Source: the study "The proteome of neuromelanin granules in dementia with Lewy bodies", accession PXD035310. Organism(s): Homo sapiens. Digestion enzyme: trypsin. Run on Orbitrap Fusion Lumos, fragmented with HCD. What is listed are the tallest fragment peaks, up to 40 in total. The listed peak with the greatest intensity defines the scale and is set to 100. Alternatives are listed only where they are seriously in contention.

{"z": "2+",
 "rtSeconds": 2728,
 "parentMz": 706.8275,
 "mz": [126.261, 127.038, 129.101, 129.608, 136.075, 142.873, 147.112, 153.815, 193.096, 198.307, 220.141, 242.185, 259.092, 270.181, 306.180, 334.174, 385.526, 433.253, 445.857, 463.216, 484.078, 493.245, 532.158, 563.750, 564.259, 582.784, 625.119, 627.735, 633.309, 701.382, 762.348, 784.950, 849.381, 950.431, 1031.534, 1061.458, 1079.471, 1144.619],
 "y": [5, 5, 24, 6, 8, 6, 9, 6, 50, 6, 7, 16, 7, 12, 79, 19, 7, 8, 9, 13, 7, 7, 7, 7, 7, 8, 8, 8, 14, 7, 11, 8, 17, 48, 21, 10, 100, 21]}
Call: (+57.02)-YIETSELC(+57.02)GGAR - very low
Explained peaks: immonium Y (136.075) | a(1) (193.096) | a(2) (306.180) | b(2) (334.174) | b(3) (463.216) | b(4) (564.259) | y(6) (633.309) | y(7) (762.348) | y(8) (849.381) | y(9) (950.431) | y(10)-H2O (1061.458) | y(10) (1079.471)